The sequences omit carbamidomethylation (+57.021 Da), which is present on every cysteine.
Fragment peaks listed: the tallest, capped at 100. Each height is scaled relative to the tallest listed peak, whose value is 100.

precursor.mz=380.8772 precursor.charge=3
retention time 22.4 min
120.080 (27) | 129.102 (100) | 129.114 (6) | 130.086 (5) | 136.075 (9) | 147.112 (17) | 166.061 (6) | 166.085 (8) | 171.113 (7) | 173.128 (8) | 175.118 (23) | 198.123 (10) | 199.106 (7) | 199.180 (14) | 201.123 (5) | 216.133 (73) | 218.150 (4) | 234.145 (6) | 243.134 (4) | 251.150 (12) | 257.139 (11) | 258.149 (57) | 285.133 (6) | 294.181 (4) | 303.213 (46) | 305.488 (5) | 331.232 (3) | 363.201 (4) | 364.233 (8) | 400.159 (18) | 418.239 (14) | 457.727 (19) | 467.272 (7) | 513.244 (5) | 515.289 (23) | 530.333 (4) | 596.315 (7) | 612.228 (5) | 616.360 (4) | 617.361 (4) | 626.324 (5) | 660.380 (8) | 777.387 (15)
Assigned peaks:
* 175.118 = y1+
* 303.213 = y2+
* 418.239 = y3+
* 515.289 = y4+
* 258.149 = y4++
* 777.387 = y6+
* 457.727 = y7++
* 305.488 = y7+++
* 364.233 = b3+
* 626.324 = b5+
* 199.180 = a2+
* 400.159 = int. HFD
* 513.244 = int. LHFD
* 120.080 = imm. F
* 129.114 = imm. R
Peptide call: LLHFDPDKR - 99%
Elemental formula: C52H81N15O14
Theoretical neutral mass: 1139.6087 Da
Mass error: +0.9 ppm
Intensity explained: 45%
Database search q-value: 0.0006
From protein: Serine/threonine kinase NLK (lit-1, Q9U9Y8)
Protein positions: 511-519
Taxon: Caenorhabditis elegans
Residues whose order the peaks leave open: F4-D5

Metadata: Sample from Caenorhabditis elegans. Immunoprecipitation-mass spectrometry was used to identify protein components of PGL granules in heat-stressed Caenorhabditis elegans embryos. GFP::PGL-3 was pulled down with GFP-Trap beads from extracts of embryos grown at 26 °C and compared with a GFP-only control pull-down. Sample conditions: material: embryos; treatment: heat stress (26 °C); extract: GFP-Trap immunoprecipitation. The protein sample was treated with trypsin for digestion. Fragmentation: HCD; instrument: Orbitrap Exploris 480.